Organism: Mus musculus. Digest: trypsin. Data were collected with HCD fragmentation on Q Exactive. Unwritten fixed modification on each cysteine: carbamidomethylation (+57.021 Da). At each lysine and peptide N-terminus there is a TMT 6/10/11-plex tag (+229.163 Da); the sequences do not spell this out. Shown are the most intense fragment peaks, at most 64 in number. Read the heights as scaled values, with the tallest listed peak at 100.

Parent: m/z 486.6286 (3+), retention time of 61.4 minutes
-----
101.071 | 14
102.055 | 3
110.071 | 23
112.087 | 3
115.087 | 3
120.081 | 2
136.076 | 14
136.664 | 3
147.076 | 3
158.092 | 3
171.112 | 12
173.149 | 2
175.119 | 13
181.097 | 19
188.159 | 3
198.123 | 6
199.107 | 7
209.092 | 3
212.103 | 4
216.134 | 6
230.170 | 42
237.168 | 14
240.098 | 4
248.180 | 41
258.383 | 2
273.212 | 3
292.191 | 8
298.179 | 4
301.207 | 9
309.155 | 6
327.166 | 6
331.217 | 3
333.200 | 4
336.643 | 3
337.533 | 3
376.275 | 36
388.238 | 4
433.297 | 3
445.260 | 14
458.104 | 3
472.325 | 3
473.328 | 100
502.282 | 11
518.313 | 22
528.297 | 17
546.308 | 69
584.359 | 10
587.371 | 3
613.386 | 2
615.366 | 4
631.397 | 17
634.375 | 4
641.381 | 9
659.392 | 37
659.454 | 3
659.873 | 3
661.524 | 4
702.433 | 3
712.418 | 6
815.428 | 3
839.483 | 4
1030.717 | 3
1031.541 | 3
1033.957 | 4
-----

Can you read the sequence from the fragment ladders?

At charge 3+, a precursor m/z of 486.6286 gives a neutral mass of 1456.864 Da.

We read the y series from the C-terminus, starting from water plus a proton (19.018):
y1 376.275: +357.257 = K(+229.16)
y2 473.328: +97.053 = P
y4 702.433: +229.105 = a gap, perhaps Q + T
From: last y ion; to: whole peptide (MH+); difference: 755.44 = residues not identified by this step

Starting from a proton (1.007), the b series reads from the N-terminus:
b1 301.207: +300.200 = A with the terminal +229.16
b2 388.238: +87.031 = S
b3 445.260: +57.022 = G
b4 546.308: +101.048 = T
b5 659.392: +113.084 = L/I

Given the precursor mass, the b ion at 659.392 and the y ion at 702.433 break bonds that are 97.05 apart: P

The steps fix ASGTLP<229.105>PK, where a mass stands for residues that they leave open. Mass does not tell L from I, so L stands for either.

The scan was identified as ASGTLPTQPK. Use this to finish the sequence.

TQ weighs 229.106, for the gap of 229.105.
The whole peptide comes to 1456.866 Da, against 1456.864 measured.

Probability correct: 99%
Peak identities: 101.07: immonium Q; 171.11: internal PT-CO; 181.10: internal PT-H2O; 199.11: internal PT; 230.17: tag ion; 237.17: y2^2+; 273.21: a1; 301.21: b1; 309.16: internal PTQ-H2O; 327.17: internal PTQ; 376.28: y1; 388.24: b2; 445.26: b3; 473.33: y2; 518.31: a4; 528.30: b4-H2O; 546.31: b4; 584.36: y3-NH3; 631.40: a5; 641.38: b5-H2O; 659.39: b5; 702.43: y4; 839.48: b7-H2O